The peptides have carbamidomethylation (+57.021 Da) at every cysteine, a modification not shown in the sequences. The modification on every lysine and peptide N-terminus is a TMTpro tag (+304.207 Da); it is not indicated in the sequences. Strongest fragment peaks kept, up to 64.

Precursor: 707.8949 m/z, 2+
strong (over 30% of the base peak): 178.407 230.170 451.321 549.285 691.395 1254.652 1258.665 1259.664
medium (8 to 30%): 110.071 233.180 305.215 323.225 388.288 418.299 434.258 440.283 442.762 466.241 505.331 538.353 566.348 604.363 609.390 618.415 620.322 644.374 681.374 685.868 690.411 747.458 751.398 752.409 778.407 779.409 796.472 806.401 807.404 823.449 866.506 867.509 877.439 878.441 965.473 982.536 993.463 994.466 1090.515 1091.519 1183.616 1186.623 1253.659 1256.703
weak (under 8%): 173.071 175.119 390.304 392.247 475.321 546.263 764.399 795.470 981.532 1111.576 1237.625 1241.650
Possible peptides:
* EDAWASK	0.99
Mods: only the fixed ones | Calculated mass: 1413.7749 Da | Mass error: +0.2 ppm | Intensity explained: 21% | Backbone bonds with an ion: 6 of 6 | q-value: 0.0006 | Source protein: Vinculin (VCL, P18206) | Residues: 255-261 | Taxon: Homo sapiens | Precursor neutral mass: 1413.775 Da | Specificity: one end was not made by the enzyme
Fragment assignments: 451.321 y1 | 538.353 y2 | 609.390 y3 | 795.470 y4 | 866.506 y5 | 981.532 y6 | 434.258 b1 | 549.285 b2 | 620.322 b3 | 806.401 b4 | 877.439 b5 | 778.407 a4 | 305.215 cleaved tag

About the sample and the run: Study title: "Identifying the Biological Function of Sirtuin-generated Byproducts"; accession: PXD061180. Sampled organism(s): Homo sapiens. Sample conditions: strain: HCT116; material: cell lysate; extract: soluble fraction after 48-58 °C heat gradient; multiplexed treatments: water control, O-acetyl-ADP-ribose, ADP-ribose, nicotinamide, NAD, AMP (1 mM each). Proteins were cut into peptides with trypsin. Fragment spectra were generated by HCD and measured on Orbitrap Fusion Lumos.